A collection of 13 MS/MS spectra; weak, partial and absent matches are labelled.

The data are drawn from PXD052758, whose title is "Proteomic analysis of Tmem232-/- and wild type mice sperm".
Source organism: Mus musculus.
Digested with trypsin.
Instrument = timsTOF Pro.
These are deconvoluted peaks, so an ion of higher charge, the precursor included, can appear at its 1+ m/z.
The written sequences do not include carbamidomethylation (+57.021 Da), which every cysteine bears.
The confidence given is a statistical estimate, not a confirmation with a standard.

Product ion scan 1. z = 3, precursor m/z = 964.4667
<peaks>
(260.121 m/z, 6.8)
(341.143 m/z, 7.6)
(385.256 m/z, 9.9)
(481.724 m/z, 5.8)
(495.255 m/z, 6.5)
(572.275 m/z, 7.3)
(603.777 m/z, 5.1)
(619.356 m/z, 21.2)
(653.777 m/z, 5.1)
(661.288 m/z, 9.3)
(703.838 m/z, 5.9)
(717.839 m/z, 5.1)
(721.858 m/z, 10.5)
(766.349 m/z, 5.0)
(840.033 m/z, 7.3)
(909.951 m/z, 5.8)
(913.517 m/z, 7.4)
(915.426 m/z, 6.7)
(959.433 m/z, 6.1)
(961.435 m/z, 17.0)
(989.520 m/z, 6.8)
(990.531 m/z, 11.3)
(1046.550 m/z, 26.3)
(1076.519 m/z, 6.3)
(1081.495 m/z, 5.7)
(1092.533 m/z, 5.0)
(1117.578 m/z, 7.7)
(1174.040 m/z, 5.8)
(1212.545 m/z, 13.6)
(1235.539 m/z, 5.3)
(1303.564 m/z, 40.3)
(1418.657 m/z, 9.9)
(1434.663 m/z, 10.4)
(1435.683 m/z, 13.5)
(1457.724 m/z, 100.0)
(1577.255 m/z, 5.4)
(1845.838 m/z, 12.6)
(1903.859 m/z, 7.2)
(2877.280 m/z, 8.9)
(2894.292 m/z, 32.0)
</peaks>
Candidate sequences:
- KCLDLSEDICSLPQDAGPCLAYLPR 90%
Mods: only the fixed ones | Precursor error: +4.1 ppm | Bonds covered: 9 of 24 | From protein: WAP four-disulfide core domain protein 6B (Wfdc6b, F6ULY1) | Order not shown by the fragments: K1-D8, I9-S11, Q14-D15, P18-L20, A21-Y22, L23-R25
Labelled peaks: 341.143 = int PQD, 385.256 = y3, 619.356 = y5, 661.288 = b11²⁺, 717.839 = b12²⁺, 766.349 = b13²⁺, 961.435 = b8, 989.520 = y8, 1046.550 = y9, 1117.578 = y10, 1303.564 = b11-H2O, 1434.663 = b12, 1457.724 = y13, 1845.838 = b16

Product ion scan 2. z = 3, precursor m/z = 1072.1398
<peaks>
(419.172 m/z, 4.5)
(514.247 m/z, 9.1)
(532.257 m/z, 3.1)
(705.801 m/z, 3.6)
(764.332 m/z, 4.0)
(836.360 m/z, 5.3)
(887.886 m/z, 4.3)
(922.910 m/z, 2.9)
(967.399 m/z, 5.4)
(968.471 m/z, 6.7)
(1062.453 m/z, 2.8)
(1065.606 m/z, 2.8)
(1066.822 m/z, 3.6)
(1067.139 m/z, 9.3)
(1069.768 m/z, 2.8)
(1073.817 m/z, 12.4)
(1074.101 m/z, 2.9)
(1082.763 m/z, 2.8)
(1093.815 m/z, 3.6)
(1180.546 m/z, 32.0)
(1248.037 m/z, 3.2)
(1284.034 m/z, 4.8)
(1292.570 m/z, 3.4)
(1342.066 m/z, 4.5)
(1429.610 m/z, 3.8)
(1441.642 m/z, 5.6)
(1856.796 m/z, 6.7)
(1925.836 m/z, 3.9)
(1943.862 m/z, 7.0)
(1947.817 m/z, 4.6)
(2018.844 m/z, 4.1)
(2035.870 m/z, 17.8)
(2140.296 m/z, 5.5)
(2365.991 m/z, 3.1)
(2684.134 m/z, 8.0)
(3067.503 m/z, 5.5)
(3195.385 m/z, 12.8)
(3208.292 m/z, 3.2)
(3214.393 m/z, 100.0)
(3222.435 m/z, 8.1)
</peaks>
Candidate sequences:
- SETTITSEGDHVTSVNDCTPDGDFSTTVNK 90%
Mods: only the fixed ones | Precursor error: +2.6 ppm | Bonds covered: 9 of 29 | From protein: Calcium-binding and spermatid-specific protein 1 (Cabs1, Q8C633) | Order not shown by the fragments: S1-T4, T6-S7, G9-T13, S14-D17, P20-D21, G22-K30
Labelled peaks: 419.172 = b4, 514.247 = b5-H2O, 532.257 = b5, 967.399 = b18²⁺, 968.471 = y9, 1180.546 = y11, 1248.037 = y23²⁺, 1342.066 = y25²⁺, 1441.642 = y13, 1856.796 = y17, 2365.991 = y22, 3214.393 = precursor

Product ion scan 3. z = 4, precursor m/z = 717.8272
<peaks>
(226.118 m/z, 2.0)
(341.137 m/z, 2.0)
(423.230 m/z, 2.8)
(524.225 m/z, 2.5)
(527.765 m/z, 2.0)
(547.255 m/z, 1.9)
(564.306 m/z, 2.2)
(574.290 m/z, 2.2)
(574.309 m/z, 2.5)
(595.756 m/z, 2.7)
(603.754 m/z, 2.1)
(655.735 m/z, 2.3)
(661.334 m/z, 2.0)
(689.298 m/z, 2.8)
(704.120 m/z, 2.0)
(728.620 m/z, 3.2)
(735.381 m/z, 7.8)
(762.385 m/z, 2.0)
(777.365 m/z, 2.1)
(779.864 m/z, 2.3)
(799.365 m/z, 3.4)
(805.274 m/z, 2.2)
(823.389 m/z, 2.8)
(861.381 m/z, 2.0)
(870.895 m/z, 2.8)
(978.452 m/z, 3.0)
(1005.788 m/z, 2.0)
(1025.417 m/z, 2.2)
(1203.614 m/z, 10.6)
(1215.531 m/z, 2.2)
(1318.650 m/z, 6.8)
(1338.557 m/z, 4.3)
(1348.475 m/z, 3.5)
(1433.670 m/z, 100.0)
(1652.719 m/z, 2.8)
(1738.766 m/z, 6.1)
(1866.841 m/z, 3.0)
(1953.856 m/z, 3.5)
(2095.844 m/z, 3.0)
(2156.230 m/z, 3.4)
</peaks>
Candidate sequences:
- NKPTINSCSQSGEKPDTCEGNLEFR 90%
Mods: only the fixed ones | Precursor error: -0.6 ppm | Bonds covered: 6 of 24 | From protein: ATP-binding cassette sub-family B member 5 (Abcb5, B5X0E4) | Order not shown by the fragments: N1-C8, S11-E19, G20-N21, E23-R25
Labelled peaks: 226.118 = y3²⁺, 423.230 = b4-H2O, 564.306 = y4, 661.334 = y5-NH3, 735.381 = y6, 861.381 = y15-NH3²⁺, 1738.766 = y15, 1866.841 = y16, 1953.856 = y17, 2095.844 = y18-H2O

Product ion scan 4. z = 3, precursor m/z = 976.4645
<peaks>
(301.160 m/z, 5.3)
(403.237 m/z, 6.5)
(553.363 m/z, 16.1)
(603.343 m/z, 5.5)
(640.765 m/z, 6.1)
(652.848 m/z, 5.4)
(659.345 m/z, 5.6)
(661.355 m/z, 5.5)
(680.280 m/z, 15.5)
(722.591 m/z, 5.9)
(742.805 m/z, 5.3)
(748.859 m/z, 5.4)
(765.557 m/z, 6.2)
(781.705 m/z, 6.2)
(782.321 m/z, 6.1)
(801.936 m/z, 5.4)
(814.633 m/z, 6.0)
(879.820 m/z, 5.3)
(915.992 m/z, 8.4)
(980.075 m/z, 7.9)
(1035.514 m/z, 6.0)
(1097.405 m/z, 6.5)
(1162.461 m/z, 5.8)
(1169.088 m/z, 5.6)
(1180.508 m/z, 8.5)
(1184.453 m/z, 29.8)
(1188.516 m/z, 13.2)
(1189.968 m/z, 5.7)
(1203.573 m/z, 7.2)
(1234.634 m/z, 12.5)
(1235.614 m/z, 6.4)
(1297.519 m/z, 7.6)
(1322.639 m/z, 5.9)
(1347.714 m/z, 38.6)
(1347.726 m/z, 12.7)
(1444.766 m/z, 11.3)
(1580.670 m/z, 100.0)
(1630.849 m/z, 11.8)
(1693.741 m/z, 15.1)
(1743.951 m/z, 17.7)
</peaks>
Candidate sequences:
- KLPITPGYCGFIPWLSCQESSSEDR 90%
Mods: only the fixed ones | Precursor error: +3.0 ppm | Bonds covered: 8 of 24 | From protein: Sperm-associated microtubule inner protein 5 (Spmip5, Q9CQT6) | Order not shown by the fragments: K1-T5, P6-F11, C17-E19, S20-R25
Labelled peaks: 553.363 = b5, 640.765 = y11-NH3²⁺, 680.280 = y6, 782.321 = y13-NH3²⁺, 915.992 = b16²⁺, 1097.405 = y9, 1184.453 = y10, 1234.634 = b11, 1297.519 = y11, 1347.714 = b12, 1444.766 = b13, 1580.670 = y13, 1630.849 = b14, 1693.741 = y14, 1743.951 = b15

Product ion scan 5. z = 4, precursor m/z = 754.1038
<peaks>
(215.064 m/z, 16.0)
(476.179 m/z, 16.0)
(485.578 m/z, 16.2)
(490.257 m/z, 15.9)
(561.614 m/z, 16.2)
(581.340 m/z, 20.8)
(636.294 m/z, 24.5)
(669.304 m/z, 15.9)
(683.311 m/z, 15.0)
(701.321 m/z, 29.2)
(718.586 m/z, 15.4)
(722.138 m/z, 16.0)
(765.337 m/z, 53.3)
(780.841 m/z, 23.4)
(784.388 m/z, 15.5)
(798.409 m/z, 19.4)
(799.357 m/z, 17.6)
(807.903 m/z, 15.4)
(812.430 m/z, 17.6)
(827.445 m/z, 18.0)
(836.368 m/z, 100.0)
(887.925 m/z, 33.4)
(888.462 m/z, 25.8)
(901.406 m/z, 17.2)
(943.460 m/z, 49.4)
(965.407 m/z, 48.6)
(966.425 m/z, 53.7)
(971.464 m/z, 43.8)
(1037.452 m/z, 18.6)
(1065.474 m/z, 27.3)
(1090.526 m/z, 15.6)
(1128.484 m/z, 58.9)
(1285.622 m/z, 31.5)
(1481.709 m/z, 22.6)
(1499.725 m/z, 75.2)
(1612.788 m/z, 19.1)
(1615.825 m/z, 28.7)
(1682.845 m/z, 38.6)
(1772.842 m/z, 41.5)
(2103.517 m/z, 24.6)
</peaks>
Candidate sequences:
- RVPDITECKEGDVLCIYEAEM(ox)QWR 90%
Mods: oxidation on M21 | Precursor error: +2.7 ppm | Bonds covered: 11 of 23 | From protein: NADH dehydrogenase [ubiquinone] 1 beta subcomplex subunit 10 (Ndufb10, Q9DCS9) | Order not shown by the fragments: R1-I5, T6-C8, K9-G11, D12-V13, M21-R24
Labelled peaks: 476.179 = int AEM(ox)Q, 581.340 = b5, 636.294 = y4, 765.337 = y5, 836.368 = y6, 943.460 = b16²⁺, 965.407 = y7, 971.464 = b8, 1128.484 = y8, 1285.622 = b11, 1481.709 = b13-H2O, 1499.725 = b13, 1612.788 = b14, 1772.842 = b15

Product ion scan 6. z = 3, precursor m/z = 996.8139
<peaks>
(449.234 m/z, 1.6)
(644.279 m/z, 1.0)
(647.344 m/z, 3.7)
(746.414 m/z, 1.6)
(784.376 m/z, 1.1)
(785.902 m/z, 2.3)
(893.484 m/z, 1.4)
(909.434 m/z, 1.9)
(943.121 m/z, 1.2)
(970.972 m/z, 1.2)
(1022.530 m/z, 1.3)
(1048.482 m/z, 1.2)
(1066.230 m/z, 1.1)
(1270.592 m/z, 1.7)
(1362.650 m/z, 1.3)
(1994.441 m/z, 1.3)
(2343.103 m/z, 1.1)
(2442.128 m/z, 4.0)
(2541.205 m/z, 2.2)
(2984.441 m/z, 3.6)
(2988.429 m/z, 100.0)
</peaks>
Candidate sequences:
- YTALVDQEEKEDVKSCAEFVSGSQLR 60%
Labelled peaks: 449.234 = b4, 647.344 = y6, 746.414 = y7, 893.484 = y8, 1022.530 = y9, 1048.482 = b18²⁺, 1270.592 = y22²⁺, 1362.650 = y24²⁺, 2988.429 = precursor

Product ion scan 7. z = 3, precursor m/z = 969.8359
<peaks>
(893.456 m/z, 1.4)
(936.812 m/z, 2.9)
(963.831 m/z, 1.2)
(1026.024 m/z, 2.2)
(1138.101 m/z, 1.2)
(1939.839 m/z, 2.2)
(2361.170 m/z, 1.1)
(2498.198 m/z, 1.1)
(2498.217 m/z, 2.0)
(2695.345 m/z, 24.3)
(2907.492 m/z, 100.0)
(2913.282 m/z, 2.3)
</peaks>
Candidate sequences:
- VIPVHSSHSAPIRPSYSAQEGLAGYQR 60%
Labelled peaks: 893.456 = y8, 936.812 = y26³⁺, 963.831 = precursor-H2O³⁺, 1026.024 = y19²⁺, 2695.345 = y25, 2907.492 = precursor

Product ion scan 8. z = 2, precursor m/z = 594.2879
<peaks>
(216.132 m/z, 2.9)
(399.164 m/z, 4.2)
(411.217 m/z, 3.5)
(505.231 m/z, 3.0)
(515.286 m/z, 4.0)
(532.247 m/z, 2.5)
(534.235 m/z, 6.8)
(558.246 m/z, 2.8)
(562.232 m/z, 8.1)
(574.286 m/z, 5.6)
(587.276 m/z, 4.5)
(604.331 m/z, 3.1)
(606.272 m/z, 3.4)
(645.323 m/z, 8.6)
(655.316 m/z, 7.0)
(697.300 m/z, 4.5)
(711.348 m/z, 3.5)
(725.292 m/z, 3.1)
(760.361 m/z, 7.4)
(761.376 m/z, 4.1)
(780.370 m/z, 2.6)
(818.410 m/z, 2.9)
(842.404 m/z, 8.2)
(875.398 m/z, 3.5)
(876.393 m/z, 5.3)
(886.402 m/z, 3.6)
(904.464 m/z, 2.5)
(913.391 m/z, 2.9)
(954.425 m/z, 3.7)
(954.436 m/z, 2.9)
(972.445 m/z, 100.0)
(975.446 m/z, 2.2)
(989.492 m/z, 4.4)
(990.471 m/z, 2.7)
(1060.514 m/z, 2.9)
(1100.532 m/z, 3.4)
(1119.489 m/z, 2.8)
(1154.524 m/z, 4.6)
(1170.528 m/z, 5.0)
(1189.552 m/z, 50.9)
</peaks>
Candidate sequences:
- SKPDWYYTK 99%
Mods: none | Precursor error: -3.9 ppm | Bonds covered: 6 of 8 | From protein: Glutathione S-transferase omega-2 (Gsto2, Q8K2Q2) | Order not shown by the fragments: Y7-K9
Labelled peaks: 216.132 = b2, 399.164 = int PDW, 411.217 = y3, 574.286 = y4, 725.292 = int PDWYY, 760.361 = y5, 875.398 = y6, 954.436 = y7-H2O, 972.445 = y7, 1100.532 = y8

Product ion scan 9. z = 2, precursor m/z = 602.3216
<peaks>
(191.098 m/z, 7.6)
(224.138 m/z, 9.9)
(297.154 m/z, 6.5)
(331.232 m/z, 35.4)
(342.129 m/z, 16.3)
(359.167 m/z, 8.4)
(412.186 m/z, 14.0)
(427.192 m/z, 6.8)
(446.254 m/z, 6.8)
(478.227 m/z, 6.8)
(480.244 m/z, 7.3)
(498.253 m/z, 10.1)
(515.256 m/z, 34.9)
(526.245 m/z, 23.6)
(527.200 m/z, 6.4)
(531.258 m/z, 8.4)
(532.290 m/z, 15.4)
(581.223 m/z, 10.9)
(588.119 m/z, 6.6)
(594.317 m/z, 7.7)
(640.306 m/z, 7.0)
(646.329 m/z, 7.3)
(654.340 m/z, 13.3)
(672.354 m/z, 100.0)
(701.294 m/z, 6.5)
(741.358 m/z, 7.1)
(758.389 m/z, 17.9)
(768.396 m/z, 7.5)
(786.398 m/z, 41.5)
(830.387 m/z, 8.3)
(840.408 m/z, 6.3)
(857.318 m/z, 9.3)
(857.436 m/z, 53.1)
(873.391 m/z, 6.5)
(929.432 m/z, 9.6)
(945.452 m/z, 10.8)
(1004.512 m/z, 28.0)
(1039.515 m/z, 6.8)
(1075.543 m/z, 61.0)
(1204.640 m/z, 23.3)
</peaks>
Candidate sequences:
- KAFANPEDALK 99%
Mods: none | Precursor error: -0.7 ppm | Bonds covered: 7 of 10 | From protein: Prostaglandin E synthase (Ptges, Q9JM51) | Order not shown by the fragments: P6-E7, A9-K11
Labelled peaks: 331.232 = y3, 342.129 = int PED, 446.254 = y4, 515.256 = b5-NH3, 532.290 = b5, 654.340 = y6-H2O, 672.354 = y6, 741.358 = b7-NH3, 758.389 = b7, 768.396 = y7-H2O, 786.398 = y7, 840.408 = y8-NH3, 857.436 = y8, 1004.512 = y9, 1039.515 = b10-H2O, 1075.543 = y10

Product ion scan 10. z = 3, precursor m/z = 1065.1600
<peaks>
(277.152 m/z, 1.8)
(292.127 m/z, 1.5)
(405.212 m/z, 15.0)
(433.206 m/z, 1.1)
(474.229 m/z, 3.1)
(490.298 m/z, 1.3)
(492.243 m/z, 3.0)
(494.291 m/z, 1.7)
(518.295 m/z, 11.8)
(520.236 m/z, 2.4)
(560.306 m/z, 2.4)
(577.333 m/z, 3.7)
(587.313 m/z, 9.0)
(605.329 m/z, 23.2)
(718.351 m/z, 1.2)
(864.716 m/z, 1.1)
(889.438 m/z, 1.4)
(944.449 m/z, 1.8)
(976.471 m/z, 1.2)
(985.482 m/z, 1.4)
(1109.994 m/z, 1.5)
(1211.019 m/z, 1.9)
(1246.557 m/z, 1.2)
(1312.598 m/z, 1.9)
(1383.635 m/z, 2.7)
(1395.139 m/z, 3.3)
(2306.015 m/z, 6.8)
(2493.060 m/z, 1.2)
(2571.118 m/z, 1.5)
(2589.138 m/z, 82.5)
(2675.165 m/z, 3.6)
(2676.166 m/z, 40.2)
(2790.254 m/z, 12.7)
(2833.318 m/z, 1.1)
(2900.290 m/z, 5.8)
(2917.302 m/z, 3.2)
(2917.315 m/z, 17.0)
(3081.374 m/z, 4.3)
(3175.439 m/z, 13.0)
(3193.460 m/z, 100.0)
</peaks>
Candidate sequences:
- LYQLSPADSGEYVCQVAGSSHPEHEASFK 90%
Mods: only the fixed ones | Precursor error: +3.9 ppm | Bonds covered: 13 of 28 | From protein: Basement membrane-specific heparan sulfate proteoglycan core protein (Hspg2, Q05793) | Order not shown by the fragments: L1-Y2, G10-V16, G18-H21, P22-E23, H24-S27, F28-K29
Labelled peaks: 277.152 = b2, 292.127 = int YQ, 405.212 = b3, 492.243 = int YQLS, 518.295 = b4, 577.333 = a5, 587.313 = b5-H2O, 605.329 = b5, 718.351 = y6, 944.449 = y8, 1109.994 = y20²⁺, 1211.019 = y22²⁺, 1246.557 = y23²⁺, 1312.598 = y12, 1383.635 = y13, 1395.139 = y26²⁺, 2306.015 = y21, 2571.118 = y24-H2O, 2589.138 = y24, 2676.166 = y25, 2900.290 = b27, 2917.302 = y27, 3193.460 = precursor

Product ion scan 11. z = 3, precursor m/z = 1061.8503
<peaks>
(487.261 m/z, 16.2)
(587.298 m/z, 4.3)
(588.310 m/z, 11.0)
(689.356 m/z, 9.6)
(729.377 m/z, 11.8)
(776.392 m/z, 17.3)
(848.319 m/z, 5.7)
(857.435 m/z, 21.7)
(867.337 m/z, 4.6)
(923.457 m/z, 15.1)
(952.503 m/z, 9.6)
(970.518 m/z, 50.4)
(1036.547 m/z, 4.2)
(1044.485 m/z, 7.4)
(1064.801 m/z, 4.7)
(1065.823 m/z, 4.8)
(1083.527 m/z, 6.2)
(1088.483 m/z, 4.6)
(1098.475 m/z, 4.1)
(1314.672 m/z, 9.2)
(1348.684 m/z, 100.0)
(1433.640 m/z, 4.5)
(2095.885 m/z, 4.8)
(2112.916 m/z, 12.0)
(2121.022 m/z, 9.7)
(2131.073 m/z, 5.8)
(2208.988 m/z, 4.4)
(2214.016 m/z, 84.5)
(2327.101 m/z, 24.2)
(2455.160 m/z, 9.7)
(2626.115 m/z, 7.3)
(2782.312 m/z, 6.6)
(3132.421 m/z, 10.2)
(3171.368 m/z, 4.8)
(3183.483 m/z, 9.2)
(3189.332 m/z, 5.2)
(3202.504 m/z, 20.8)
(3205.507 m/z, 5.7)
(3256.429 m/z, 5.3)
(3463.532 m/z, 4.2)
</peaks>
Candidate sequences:
- TVAISDAAQLPQDYCTTPGGTLFSTTPGGTR 90%
Mods: only the fixed ones | Precursor error: +3.2 ppm | Bonds covered: 11 of 30 | From protein: Eukaryotic translation initiation factor 4E-binding protein 2 (Eif4ebp2, P70445) | Order not shown by the fragments: T1-D6, P11-T17, P18-T21, P27-R31
Labelled peaks: 487.261 = y5, 587.298 = b6, 588.310 = y6, 689.356 = y7, 729.377 = b8, 776.392 = y8, 857.435 = b9, 923.457 = y9, 952.503 = b10-H2O, 970.518 = b10, 1036.547 = y10, 1348.684 = y14, 2214.016 = y21, 2327.101 = y22, 2455.160 = y23

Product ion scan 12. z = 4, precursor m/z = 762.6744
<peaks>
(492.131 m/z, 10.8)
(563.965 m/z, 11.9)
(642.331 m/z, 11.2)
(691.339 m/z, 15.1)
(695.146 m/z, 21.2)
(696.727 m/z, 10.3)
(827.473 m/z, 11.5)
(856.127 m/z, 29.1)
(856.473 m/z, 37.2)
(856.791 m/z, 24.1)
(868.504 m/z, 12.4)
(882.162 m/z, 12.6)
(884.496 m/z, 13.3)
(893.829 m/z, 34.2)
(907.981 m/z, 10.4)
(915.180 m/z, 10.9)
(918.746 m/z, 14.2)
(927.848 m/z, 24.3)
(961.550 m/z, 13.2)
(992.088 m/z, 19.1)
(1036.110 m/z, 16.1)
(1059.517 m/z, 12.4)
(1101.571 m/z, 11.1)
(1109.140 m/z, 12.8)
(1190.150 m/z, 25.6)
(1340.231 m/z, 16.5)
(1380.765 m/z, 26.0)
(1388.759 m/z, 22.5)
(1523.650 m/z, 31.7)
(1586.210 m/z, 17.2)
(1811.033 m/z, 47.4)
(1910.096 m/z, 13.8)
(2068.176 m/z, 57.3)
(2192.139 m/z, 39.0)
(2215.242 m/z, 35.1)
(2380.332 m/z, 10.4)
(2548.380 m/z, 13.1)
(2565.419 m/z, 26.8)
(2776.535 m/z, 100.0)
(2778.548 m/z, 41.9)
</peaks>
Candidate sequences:
- TGLPLSTYFSAVKLRWMLDNLRPIQK 90%
Mods: none | Precursor error: -3.4 ppm | Bonds covered: 7 of 25 | From protein: Glycerol kinase 2 (Gk2, Q9WU65) | Order not shown by the fragments: T1-L3, S6-Y8, S10-A11, K13-K26
Labelled peaks: 856.127 = y21³⁺, 893.829 = y22³⁺, 1340.231 = y22²⁺, 1388.759 = y23²⁺, 1811.033 = y14, 1910.096 = y15, 2068.176 = y17, 2215.242 = y18, 2548.380 = y21-H2O, 2776.535 = y23

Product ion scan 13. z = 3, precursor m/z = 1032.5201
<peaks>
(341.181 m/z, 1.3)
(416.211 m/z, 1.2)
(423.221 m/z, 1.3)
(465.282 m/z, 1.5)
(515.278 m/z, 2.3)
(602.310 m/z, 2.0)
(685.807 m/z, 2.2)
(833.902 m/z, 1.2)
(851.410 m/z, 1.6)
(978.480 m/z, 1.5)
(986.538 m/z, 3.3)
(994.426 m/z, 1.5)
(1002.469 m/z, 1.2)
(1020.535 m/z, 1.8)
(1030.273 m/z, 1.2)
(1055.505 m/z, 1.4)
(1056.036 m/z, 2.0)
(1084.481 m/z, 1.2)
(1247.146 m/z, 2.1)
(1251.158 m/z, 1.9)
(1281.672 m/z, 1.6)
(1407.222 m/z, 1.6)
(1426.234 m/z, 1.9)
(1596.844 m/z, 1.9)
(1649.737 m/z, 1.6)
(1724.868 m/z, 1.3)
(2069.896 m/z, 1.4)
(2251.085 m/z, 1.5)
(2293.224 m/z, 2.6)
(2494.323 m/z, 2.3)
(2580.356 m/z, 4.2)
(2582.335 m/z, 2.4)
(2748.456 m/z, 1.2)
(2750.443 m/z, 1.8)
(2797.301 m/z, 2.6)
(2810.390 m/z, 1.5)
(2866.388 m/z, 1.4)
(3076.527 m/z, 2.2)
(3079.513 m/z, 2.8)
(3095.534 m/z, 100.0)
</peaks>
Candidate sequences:
- HFLQATGCSVESALEAASLHPAQMLGLEK 60%
Labelled peaks: 685.807 = b13-H2O²⁺, 851.410 = b16²⁺, 978.480 = b19-NH3²⁺, 986.538 = y9, 1055.505 = b20²⁺, 1084.481 = b10-NH3, 3095.534 = precursor